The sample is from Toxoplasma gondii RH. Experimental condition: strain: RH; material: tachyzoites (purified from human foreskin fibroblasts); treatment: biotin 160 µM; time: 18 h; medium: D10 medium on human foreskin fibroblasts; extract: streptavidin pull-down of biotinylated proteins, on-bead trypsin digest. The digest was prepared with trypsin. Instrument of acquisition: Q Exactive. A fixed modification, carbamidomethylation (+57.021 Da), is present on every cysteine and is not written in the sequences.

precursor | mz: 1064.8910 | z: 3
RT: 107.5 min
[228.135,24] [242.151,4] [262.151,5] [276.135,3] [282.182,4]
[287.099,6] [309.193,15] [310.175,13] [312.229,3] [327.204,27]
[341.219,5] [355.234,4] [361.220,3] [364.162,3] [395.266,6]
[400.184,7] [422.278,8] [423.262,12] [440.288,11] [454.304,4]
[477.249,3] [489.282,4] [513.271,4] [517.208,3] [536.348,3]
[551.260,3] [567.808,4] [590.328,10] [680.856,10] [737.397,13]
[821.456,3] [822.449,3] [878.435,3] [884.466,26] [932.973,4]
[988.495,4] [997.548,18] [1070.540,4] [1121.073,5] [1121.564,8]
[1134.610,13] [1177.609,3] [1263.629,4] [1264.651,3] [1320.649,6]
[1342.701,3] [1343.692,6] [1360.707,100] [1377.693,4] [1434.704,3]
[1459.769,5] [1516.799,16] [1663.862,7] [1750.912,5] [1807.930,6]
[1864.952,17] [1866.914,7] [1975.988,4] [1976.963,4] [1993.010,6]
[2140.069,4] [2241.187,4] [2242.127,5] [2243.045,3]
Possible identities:
#1 QVVLLGNDITFQGGSFGVPEHLFFTQVSR (prob. 0.99)
Molecular formula: C147H222N38O42; Precursor mass error: +3.4 ppm; Matched intensity: 84%; Cleavages seen: 23 of 28; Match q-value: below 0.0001; Measured neutral mass: 3191.651 Da; Order not fixed by the main ion series: Q1-V2, G6-D8, P19-E20, S28-R29
Peak labels: b2 228.14; y2 262.15; FQ internal 276.14; GND internal 287.10; b3-18 309.19; b3-17 310.18; VVL internal 312.23; b3 327.20; y3 361.22; PEH internal 364.16; LGND internal 400.18; b4-18 422.28; b4-17 423.26; b4 440.29; PEHL internal 477.25; y4 489.28; b5-17 536.35; y9^2 567.81; y5 590.33; y11^2 680.86; y6 737.40; b8-18 821.46; y7 884.47; y17^2 932.97; y18-17^2 988.50; y8 997.55; y19^2 1070.54; y20^2 1121.07; y9 1134.61; y21^2 1177.61; y24^2 1320.65; y11-18 1342.70; y11-17 1343.69; y11 1360.71; y12 1459.77; y13 1516.80; y14 1663.86; y15 1750.91; y16 1807.93; y17 1864.95; y18-17 1975.99; y18 1993.01; y19 2140.07